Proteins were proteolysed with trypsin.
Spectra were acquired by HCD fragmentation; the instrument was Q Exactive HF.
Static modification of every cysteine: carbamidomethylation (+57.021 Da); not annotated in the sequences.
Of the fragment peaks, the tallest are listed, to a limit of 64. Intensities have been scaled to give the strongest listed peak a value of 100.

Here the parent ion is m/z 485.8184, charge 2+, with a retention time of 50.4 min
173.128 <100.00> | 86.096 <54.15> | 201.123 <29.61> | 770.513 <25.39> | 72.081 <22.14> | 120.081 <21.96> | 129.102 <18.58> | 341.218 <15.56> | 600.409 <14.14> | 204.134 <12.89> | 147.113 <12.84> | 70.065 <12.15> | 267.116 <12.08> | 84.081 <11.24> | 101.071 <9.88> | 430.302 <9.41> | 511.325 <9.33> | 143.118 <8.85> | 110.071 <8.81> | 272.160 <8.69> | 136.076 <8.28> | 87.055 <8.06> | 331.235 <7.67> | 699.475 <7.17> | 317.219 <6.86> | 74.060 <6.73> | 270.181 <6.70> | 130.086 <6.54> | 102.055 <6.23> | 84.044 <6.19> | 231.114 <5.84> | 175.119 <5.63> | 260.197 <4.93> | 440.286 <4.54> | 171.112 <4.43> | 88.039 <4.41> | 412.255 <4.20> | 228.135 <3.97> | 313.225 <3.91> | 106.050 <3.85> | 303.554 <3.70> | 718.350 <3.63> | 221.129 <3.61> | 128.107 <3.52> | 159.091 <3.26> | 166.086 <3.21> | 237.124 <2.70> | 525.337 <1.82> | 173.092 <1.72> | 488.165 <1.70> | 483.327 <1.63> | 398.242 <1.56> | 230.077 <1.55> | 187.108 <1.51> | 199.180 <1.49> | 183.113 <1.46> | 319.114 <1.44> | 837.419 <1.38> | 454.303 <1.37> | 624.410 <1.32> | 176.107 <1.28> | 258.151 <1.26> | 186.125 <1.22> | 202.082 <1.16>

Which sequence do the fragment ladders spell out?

The precursor's neutral mass is 969.622 Da, given m/z 485.8184 and charge 2+.

y series from the C-terminal end, starting value H2O + H+ (19.018):
y1 147.113: +128.095 = K
y2 260.197: +113.084 = L/I
y3 331.235: +71.038 = A
y4 430.302: +99.067 = V
y6 600.409: +170.107 = tentatively A + V, or G + L/I, order unknown
y7 699.475: +99.066 = V
y8 770.513: +71.038 = A
How far from the last y ion to MH+? 200.12 = tentatively L/I + S, or T + V, order unknown

Starting from a proton (1.007), the b series reads from the N-terminus:
b2 201.123: +200.116 = tentatively L/I + S, or T + V, order unknown
b3 272.160: +71.037 = A

Together the steps give [200.116 Da]AV[170.107 Da]VALK, with each open stretch written as its mass. L stands for leucine or isoleucine, which have the same mass.

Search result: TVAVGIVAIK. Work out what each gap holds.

Gap 200.116 -> TV (200.116)
Gap 170.107 -> GI (170.106)
Its calculated mass is 969.622 Da, and the precursor gives 969.622.

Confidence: very high, 99%
Ions assigned:
| m/z | ion |
|---|---|
| 147.113 | y1+ |
| 260.197 | y2+ |
| 331.235 | y3+ |
| 430.302 | y4+ |
| 600.409 | y6+ |
| 699.475 | y7+ |
| 770.513 | y8+ |
| 201.123 | b2+ |
| 272.160 | b3+ |
| 129.102 | y1-H2O+ |
| 130.086 | y1-NH3+ |
| 313.225 | y3-H2O+ |
| 183.113 | b2-H2O+ |
| 74.060 | a1+ |
| 173.128 | a2+ |
| 143.118 | internal VA-CO |
| 171.112 | internal VA |
| 228.135 | internal AVG |
| 270.181 | internal VAV |
| 341.218 | internal AVGI |
| 72.081 | V immonium |
| 84.081 | K-NH3 immonium |
| 86.096 | L/I immonium |